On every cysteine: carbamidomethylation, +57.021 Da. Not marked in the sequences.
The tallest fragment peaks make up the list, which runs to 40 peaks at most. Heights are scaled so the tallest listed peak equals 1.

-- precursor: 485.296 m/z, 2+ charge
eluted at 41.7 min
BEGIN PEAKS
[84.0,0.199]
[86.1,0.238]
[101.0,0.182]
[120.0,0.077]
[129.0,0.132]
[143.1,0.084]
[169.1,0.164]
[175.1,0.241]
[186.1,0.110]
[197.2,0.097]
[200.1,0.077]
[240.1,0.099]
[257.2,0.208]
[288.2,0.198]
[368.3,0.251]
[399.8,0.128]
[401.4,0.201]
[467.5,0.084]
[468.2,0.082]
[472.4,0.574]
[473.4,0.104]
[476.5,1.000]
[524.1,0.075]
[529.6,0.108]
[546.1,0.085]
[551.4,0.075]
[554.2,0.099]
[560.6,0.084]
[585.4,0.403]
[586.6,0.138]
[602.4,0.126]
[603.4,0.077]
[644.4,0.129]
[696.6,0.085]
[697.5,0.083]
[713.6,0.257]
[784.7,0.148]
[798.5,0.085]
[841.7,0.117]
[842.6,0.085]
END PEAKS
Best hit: QGAQLAILR [99%]
From protein: Proteophosphoglycan PPG1 (PPG1, A0A125YQC7)
Location: 1002-1010
Peak labels:
m/z 86.1: Imm-L/I
m/z 101.0: a1
m/z 169.1: b2-NH3
m/z 175.1: y1
m/z 186.1: b2
m/z 240.1: b3-NH3
m/z 257.2: b3
m/z 288.2: y2
m/z 368.3: b4-NH3
m/z 401.4: y3
m/z 472.4: y4
m/z 473.4: y4 isotope
m/z 476.5: prec-H2O++
m/z 551.4: b6-H2O
m/z 585.4: y5
m/z 586.6: y5 isotope
m/z 713.6: y6
m/z 784.7: y7
m/z 841.7: y8

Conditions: The sample is from Toxoplasma gondii. The protease used was trypsin. Instrument: Orbitrap Eclipse. MS2 resolution: low (0.5 m/z tolerance).